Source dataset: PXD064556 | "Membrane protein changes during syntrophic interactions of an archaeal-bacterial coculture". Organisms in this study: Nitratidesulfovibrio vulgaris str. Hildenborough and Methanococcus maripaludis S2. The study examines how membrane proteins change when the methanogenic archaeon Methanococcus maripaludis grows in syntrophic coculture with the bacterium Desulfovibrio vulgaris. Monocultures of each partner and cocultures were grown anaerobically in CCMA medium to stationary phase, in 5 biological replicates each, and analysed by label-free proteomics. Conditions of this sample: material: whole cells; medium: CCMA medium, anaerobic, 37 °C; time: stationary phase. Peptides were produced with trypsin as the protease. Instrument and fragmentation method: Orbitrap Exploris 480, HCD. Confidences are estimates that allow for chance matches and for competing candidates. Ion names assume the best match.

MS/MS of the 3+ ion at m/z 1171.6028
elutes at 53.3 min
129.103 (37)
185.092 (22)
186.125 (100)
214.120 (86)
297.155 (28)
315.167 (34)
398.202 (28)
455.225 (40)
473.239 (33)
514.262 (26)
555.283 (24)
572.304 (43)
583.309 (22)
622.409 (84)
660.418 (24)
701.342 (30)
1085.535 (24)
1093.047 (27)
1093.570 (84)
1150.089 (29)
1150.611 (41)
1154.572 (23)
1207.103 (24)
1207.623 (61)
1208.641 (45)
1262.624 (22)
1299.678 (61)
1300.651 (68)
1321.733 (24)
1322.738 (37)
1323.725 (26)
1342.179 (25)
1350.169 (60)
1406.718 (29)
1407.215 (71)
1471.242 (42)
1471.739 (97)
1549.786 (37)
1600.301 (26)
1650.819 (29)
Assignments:
622.41: y5
1208.64: y11
1321.73: y12
1093.05: y19²⁺
1207.10: y21²⁺
1350.17: y24²⁺
1406.72: y25²⁺
1471.24: y26²⁺
214.12: b2
315.17: b3
473.24: b5
572.30: b6
701.34: b7
129.10: y1-H2O
1262.62: y22-NH3²⁺
297.16: b3-H2O
398.20: b4-H2O
455.23: b5-H2O
555.28: b6-NH3
186.13: a2
1322.74: y12 iso1
1407.22: y25²⁺ iso1
1471.74: y26²⁺ iso1
Plausible peptides:
1) NVTTGVELTGQN[+0.9840]LPDFMMEILNNGGLMPHLKK (confidence 0.65)
2) NVTTGVELTGQ[+0.9840]NLPDFMMEILNNGGLMPHLKK (confidence 0.05)
3) something unlisted (confidence 0.30)
The fragments leave the site open.